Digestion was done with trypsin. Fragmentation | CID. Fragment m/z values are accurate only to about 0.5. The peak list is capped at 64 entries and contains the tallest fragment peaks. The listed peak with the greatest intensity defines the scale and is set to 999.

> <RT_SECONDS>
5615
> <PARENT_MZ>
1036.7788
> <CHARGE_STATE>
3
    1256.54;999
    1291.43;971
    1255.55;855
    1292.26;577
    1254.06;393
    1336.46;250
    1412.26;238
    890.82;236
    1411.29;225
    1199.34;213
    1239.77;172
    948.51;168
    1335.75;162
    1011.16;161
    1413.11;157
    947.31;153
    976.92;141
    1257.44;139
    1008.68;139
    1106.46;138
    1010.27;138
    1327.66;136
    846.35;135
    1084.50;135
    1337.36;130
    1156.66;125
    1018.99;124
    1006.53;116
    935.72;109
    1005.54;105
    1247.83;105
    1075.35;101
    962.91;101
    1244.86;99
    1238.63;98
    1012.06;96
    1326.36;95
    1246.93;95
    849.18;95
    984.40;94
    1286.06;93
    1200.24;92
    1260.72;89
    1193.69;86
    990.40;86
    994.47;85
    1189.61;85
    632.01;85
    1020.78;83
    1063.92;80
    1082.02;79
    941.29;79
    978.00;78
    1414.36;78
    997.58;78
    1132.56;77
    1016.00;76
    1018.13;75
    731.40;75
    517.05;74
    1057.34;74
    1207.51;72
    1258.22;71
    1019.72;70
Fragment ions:
- y4, 517.05
- y6, 731.40
- y7, 846.35
- b15++, 849.18
- b17++, 935.72
- y16++, 941.29
- y8, 947.31
- y17++, 997.58
- y9-H2O, 1057.34
- y9, 1075.35
- y19++, 1106.46
- y20++, 1156.66
- b21++, 1189.61
- y21++, 1207.51
- y10, 1238.63
- y22++, 1255.55
- y23++, 1335.75
- b25++, 1411.29
Proposed peptides:
* FGSFC(cam)PTTC(cam)GIADFLSSYQTDVDNDLR, carrying a sodium ion in place of a proton (+21.982 Da) at an undetermined site (highly likely)
Neutral mass: 3107.315 Da